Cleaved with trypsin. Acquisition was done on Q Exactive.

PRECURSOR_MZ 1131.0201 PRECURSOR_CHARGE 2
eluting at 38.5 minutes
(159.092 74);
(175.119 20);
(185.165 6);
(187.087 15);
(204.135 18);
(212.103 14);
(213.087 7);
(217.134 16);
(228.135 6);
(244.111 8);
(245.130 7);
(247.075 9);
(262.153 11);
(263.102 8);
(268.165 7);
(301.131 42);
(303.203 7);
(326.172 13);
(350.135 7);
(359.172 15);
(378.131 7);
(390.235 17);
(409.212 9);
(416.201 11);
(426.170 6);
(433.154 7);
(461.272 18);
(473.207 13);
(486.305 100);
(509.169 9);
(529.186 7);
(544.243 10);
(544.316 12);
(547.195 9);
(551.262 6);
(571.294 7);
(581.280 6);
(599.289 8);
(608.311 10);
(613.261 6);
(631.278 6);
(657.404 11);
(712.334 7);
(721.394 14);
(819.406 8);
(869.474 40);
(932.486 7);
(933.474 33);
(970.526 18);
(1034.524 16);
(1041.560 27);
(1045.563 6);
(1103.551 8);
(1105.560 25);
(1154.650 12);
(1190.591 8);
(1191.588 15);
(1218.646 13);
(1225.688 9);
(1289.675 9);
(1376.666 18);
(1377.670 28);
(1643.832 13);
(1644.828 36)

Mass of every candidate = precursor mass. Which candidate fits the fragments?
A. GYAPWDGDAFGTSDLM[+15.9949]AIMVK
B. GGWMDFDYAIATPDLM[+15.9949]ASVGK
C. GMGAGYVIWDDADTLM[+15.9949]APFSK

Select B (GGWMDFDYAIATPDLM[+15.9949]ASVGK). The matched b and y ions number 0 for A, 13 for B and 0 for C.

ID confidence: 99%
Matched peaks:
m/z 159.092: immonium W
m/z 204.135: y2
m/z 301.131: b3
m/z 303.203: y3
m/z 326.172: internal-PDL
m/z 350.135: internal-DYA
m/z 378.131: internal-DFD
m/z 390.235: y4
m/z 426.170: internal-FDY
m/z 433.154: internal-WMD
m/z 461.272: y5
m/z 473.207: internal-PDLM[+15.9949]
m/z 509.169: internal-MDFD
m/z 529.186: b5-H2O
m/z 544.243: internal-PDLM[+15.9949]A
m/z 547.195: b5
m/z 608.311: y6
m/z 631.278: internal-PDLM[+15.9949]AS
m/z 721.394: y7
m/z 869.474: y9-CH4SO
m/z 933.474: y9
m/z 970.526: y10-CH4SO
m/z 1034.524: y10
m/z 1041.560: y11-CH4SO
m/z 1105.560: y11
m/z 1154.650: y12-CH4SO
m/z 1218.646: y12
m/z 1225.688: y13-CH4SO
m/z 1289.675: y13
Likely co-fragmented peptide: SLGPFNPGIWSGNIMSDPTLR [z=2] - y1 175.119, y4 486.305, y7 819.406, y8 932.486, y10 1103.551, y11 1190.591, y12 1376.666, y15 1643.832